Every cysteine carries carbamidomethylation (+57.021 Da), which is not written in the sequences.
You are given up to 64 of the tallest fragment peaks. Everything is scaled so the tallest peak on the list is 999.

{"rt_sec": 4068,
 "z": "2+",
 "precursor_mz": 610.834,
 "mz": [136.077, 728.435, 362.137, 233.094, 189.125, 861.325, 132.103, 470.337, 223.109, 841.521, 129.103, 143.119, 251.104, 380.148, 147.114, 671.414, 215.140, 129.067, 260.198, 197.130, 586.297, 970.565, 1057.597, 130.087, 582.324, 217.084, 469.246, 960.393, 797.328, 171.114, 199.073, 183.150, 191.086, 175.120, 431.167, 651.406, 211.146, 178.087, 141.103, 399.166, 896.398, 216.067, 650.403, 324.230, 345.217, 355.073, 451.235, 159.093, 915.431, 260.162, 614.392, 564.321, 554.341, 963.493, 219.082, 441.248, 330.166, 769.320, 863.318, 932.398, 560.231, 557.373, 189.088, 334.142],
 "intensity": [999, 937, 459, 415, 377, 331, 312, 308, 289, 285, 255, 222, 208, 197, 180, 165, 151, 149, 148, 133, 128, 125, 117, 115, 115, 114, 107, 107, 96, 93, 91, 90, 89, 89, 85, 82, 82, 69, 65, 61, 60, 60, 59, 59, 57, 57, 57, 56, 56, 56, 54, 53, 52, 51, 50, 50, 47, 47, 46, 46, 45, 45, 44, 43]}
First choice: YSEIGGGSPILK
Estimated confidence: very high, 99%
Mods: none; Explained intensity: 63%; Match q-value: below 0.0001; Taxon: Bombyx mori; Observed mass: 1219.653 Da
Ions assigned: 129.103 = y1-H2O, 130.087 = y1-NH3, 136.077 = Imm-Y, 143.119 = int. IG-CO, 147.114 = y1, 171.114 = int. IG, 183.150 = int. PI-CO, 189.088 = int. SE-CO, 199.073 = int. SE-H2O, 211.146 = int. PI, 217.084 = int. SE, 223.109 = a2, 233.094 = b2-H2O, 251.104 = b2, 260.198 = y2, 324.230 = int. PIL, 330.166 = int. SEI, 362.137 = b3-H2O, 380.148 = b3, 470.337 = y4, 557.373 = y5, 614.392 = y6, 671.414 = y7, 728.435 = y8, 841.521 = y9, 970.565 = y10, 1057.597 = y11

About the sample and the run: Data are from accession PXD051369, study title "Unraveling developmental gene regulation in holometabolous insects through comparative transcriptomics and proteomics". organism=Bombyx mori. Sample details: material: whole animal; time: egg, freshly laid (white); stage: egg. Peptides were produced with trypsin as the protease. Spectra were acquired by HCD fragmentation; the instrument was Orbitrap Exploris 480.